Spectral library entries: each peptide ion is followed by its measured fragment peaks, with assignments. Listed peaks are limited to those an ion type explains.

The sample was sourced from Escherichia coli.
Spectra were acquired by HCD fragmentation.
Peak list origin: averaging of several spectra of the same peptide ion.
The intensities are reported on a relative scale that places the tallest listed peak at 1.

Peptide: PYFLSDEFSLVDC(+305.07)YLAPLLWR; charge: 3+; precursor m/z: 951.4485
233.1287|0.548 "a2"
245.0769|0.099 "int(DE)"
261.1238|0.555 "b2"
361.2000|0.121 "y2"
408.1916|0.407 "b3"
474.2849|0.092 "y3"
684.4201|1.000 "y5"
723.3361|0.111 "b6"
755.4598|0.714 "y6"
852.3668|0.104 "b7"
868.5426|0.469 "y7"
981.4468|0.338 "b8-18"
999.4470|0.101 "b8"
1031.6058|0.259 "y8"
1068.4673|0.116 "b9-18"
1086.4722|0.134 "b9"
1181.5609|0.076 "b10-18"
1439.6865|0.132 "y9"
1554.6984|0.267 "y10"
1653.7689|0.145 "y11"
Conf.: 99%